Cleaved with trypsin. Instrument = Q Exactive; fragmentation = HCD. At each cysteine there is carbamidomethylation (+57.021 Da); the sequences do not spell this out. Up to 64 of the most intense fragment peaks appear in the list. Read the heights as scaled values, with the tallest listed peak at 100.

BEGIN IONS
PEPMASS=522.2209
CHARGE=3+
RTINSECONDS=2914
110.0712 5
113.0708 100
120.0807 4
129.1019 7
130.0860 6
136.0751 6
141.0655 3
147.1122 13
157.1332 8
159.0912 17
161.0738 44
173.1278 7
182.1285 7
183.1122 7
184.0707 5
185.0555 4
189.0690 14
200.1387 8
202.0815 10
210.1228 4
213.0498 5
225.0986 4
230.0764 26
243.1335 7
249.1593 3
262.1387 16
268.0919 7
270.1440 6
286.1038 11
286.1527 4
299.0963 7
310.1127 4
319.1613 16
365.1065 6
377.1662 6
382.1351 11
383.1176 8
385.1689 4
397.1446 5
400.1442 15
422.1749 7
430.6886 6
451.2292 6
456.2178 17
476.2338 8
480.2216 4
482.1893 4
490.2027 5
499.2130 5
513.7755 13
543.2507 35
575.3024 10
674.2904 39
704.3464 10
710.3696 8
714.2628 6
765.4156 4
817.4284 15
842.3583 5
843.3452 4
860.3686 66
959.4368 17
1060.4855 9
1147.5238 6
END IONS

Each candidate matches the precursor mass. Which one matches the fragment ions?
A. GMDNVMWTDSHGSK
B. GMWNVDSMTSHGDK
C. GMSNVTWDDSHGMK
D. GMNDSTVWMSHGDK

Candidate D. b and y ions with a match: 3 for A, 6 for B, 3 for C and 13 for D.

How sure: 99%
Annotation: 147.1122 -> y1, 262.1387 -> y2, 319.1613 -> y3, 456.2178 -> y4, 543.2507 -> y5, 674.2904 -> y6, 860.3686 -> y7, 430.6886 -> y7 2+, 959.4368 -> y8, 480.2216 -> y8 2+, 1060.4855 -> y9, 1147.5238 -> y10, 189.0690 -> b2, 129.1019 -> y1-H2O, 130.0860 -> y1-NH3, 842.3583 -> y7-H2O, 843.3452 -> y7-NH3, 422.1749 -> y7-NH3 2+, 161.0738 -> a2, 202.0815 -> int(ND-CO), 225.0986 -> int(SH), 230.0764 -> int(ND), 286.1527 -> int(VW), 310.1127 -> int(HGD), 397.1446 -> int(SHGD), 110.0712 -> imm(H), 159.0912 -> imm(W)